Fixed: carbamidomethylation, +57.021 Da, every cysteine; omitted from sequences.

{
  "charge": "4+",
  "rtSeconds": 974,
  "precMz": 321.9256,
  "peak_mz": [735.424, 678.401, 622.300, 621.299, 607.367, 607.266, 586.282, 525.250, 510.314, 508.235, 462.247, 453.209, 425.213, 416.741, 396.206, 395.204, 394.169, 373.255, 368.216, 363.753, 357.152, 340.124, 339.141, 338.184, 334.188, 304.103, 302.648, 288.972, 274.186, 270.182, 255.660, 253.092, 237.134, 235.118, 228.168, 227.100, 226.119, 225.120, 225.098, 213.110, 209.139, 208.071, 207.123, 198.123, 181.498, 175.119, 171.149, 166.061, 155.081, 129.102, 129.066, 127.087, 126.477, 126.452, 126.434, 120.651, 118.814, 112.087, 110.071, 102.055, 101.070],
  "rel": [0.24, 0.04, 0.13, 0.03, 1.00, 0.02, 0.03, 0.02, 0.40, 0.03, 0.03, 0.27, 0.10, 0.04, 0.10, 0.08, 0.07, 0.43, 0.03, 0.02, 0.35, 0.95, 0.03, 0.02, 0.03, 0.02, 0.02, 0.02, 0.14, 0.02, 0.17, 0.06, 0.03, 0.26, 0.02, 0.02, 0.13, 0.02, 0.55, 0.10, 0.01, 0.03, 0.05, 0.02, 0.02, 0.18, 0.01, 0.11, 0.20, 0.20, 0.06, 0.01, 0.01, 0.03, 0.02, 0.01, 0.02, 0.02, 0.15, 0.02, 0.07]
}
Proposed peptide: SHDIPGAPHVVR [99%]
Modified residues: none
Calculated mass: 1283.6735 Da
Error: -0.1 ppm
Cleavages seen: 10 of 11
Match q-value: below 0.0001
Protein: DNA ligase (SMACR_00082, A0A8S8ZKB7)
Location: 799-810
Protein's organism: Sordaria macrospora
Measured neutral mass: 1283.673 Da
Order not shown by the fragments: S1-H2
Matched peaks: 101.07 -> int GA-CO, 110.07 -> immonium H, 112.09 -> immonium R-NH3, 127.09 -> int PG-CO, 129.07 -> int GA, 155.08 -> int PG, 175.12 -> y1, 207.12 -> int PH-CO, 209.14 -> int HV-CO, 225.10 -> b2, 226.12 -> int PGA, 235.12 -> int PH, 237.13 -> int HV, 253.09 -> int HD, 255.66 -> y4++, 274.19 -> y2, 334.19 -> int PHV, 340.12 -> b3, 368.22 -> y7++, 373.26 -> y3, 416.74 -> y8++, 425.21 -> a4, 453.21 -> b4, 510.31 -> y4, 607.37 -> y5, 678.40 -> y6, 735.42 -> y7

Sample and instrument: Organism(s): Sordaria macrospora. Experimental condition: strain: R19027 (wild type); genotype: wild type; genome: PRJNA391581; material: mycelium; time: 7 days; medium: BMM liquid medium; method: trypsin digestion, pH 8. Digest: trypsin.